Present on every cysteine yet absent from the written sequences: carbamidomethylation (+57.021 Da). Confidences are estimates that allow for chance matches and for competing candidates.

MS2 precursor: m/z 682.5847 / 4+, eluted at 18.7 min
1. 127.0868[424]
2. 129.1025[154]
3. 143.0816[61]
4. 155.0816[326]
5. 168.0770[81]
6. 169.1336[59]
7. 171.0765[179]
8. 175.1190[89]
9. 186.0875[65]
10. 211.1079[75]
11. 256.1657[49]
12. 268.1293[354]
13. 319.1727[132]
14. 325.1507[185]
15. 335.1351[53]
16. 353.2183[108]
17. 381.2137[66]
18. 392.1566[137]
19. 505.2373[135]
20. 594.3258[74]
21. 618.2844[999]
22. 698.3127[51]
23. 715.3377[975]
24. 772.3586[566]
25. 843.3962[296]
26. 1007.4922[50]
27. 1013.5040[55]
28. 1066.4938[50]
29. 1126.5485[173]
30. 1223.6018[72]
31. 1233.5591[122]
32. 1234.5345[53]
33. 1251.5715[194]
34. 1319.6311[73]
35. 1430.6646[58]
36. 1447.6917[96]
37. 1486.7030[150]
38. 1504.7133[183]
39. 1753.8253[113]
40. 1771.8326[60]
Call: QGPSGASGERGPP[Oxidation]GPVGPP[Oxidation]GLAGPP[Oxidation]GESGR (0.35)
Identified fragments: y1 = 175.1190, y3 = 319.1727, y5 = 505.2373, y6 = 618.2844, y7 = 715.3377, y8 = 772.3586, y9 = 843.3962, y11 = 1013.5040, y12 = 1126.5485, y13 = 1223.6018, b2 = 186.0875, b14 = 1251.5715, b16 = 1447.6917, b17 = 1504.7133, b20 = 1771.8326, y7-NH3 = 698.3127, b2-H2O = 168.0770, b14-H2O = 1233.5591, b14-NH3 = 1234.5345, b16-NH3 = 1430.6646, b17-H2O = 1486.7030, b20-H2O = 1753.8253, internal-GP-CO = 127.0868, internal-P[Oxidation]G-CO = 143.0816, internal-GP = 155.0816, internal-P[Oxidation]G = 171.0765, internal-PP[Oxidation] = 211.1079, internal-GPP[Oxidation] = 268.1293, internal-GPP[Oxidation]G = 325.1507, internal-PP[Oxidation]GL = 381.2137

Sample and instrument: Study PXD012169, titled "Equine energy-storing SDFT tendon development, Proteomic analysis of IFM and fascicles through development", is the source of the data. Origin (species): Equus caballus. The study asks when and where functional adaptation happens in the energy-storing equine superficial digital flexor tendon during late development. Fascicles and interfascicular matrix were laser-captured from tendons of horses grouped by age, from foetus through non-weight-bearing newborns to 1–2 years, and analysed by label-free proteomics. Sample details: material: superficial digital flexor tendon interfascicular matrix; time: 1-2 years. The enzyme used for digestion was trypsin. Measurements were performed with Q Exactive as the instrument.